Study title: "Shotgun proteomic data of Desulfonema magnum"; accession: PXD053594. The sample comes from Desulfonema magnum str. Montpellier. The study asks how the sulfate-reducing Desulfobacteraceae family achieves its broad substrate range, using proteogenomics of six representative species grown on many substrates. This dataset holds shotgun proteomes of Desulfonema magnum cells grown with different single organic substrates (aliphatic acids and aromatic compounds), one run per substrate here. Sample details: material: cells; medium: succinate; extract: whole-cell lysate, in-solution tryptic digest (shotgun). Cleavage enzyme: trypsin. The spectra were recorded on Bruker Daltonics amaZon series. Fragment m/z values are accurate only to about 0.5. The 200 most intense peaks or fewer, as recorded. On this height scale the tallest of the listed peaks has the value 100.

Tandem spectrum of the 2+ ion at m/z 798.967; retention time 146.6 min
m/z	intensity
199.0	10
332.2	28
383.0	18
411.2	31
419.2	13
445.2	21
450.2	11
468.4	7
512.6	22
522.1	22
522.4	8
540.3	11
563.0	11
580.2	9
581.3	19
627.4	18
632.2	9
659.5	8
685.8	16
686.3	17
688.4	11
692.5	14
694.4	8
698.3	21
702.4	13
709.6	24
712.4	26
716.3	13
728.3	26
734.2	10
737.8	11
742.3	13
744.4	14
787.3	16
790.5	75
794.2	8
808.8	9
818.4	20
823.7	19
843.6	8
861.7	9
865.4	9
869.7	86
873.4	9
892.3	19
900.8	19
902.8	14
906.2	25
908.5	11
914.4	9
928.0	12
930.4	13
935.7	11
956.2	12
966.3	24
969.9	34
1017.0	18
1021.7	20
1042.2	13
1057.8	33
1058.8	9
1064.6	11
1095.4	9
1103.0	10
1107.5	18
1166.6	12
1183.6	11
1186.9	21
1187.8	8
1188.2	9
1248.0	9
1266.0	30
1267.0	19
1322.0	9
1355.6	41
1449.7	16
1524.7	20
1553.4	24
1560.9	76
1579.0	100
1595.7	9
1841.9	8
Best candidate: LLALESTPLTLIANK
Confidence in the match: 0.99
Lower-ranked matches: none
PTMs: none | Monoisotopic mass: 1595.9498 Da | Intensity explained: 24%
Annotation:
* 869.7 = y8
* 1057.8 = y10
* 411.2 = b4
* 1266.0 = b12
* 332.2 = y3
* 728.3 = b7
* 1186.9 = y11
* 445.2 = y4
* 1021.7 = b10-H2O
* 1267.0 = b12+i
* 627.4 = b6
* 540.3 = b5
* 1058.8 = y10+i
* 522.4 = b5-H2O
* 659.5 = y6
* 1187.8 = y11+i